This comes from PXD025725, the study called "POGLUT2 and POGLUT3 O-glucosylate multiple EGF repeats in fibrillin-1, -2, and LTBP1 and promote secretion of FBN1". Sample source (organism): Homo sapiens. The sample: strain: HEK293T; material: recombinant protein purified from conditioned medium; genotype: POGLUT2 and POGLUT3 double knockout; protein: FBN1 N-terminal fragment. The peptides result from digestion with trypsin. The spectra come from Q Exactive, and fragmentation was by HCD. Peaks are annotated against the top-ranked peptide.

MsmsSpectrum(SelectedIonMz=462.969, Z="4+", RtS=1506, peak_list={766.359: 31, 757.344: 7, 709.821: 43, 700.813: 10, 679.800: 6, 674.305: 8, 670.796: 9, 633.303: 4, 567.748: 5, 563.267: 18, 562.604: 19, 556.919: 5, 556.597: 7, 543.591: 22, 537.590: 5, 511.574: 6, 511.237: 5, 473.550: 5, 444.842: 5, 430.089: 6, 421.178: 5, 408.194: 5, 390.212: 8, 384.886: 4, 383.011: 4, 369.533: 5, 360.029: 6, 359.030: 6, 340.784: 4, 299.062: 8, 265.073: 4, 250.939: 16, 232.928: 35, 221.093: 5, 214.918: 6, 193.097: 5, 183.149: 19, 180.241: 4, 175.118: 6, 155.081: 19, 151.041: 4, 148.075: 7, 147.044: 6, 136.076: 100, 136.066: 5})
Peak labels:
* 136.076 = imm. Y
* 709.821 = y12^2
* 766.359 = y13^2
* 155.081 = int. GP
* 700.813 = y12-H2O^2
* 674.305 = y11^2
* 390.212 = y3
* 757.344 = y13-H2O^2
* 175.118 = y1
* 221.093 = b2
* 193.097 = a2
* 633.303 = y5
Hits:
  YGPIADVSIVYDQQSR plus a calcium ion in place of two protons (+37.947 Da), site not determined	low, 40%
Observed mass: 1847.847 Da